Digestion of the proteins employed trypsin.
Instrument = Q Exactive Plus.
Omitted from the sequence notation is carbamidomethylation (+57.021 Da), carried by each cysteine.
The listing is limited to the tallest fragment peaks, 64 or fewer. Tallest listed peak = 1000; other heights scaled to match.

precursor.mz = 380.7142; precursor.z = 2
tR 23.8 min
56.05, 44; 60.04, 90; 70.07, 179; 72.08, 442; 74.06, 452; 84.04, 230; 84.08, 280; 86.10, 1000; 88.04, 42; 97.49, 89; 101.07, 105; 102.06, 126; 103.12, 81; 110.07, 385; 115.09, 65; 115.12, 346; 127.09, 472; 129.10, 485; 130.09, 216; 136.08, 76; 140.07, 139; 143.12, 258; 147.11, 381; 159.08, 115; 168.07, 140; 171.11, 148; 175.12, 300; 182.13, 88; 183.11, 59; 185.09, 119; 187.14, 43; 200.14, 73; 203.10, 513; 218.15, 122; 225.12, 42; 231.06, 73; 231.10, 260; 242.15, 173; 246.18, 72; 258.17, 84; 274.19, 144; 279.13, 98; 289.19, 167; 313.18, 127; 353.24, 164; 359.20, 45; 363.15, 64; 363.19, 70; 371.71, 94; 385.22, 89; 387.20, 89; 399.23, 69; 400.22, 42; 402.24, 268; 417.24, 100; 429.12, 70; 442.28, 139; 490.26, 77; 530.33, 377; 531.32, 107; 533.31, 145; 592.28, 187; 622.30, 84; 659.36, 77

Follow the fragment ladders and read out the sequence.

A precursor at m/z 380.7142 with charge 2+ means a neutral mass of 759.414 Da.

With water plus a proton (19.018) as the starting point, the y ladder from the C-terminus reads:
y1 147.11: +128.09 = K
y2 218.15: +71.04 = A
y3 289.19: +71.04 = A
y4 417.24: +128.05 = Q
y5 530.33: +113.09 = L/I
y6 659.36: +129.03 = E
Mass difference, last y ion to MH+: 101.06 = T

The match is the peptide TELQAAK. Its calculated mass is 759.413 Da. The steps do not tell L from I, so the letters chosen there are not shown by the ladders.

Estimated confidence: secure
Peak identities: 147.11 [y1], 218.15 [y2], 289.19 [y3], 417.24 [y4], 530.33 [y5], 659.36 [y6], 231.10 [b2], 129.10 [y1-H2O], 130.09 [y1-NH3], 200.14 [y2-H2O], 399.23 [y4-H2O], 400.22 [y4-NH3], 74.06 [a1], 203.10 [a2], 313.18 [LQA internal], 84.04 [imm(E-H2O)], 84.08 [imm(K-NH3)], 86.10 [imm(L/I)], 101.07 [imm(Q)], 102.06 [imm(E)]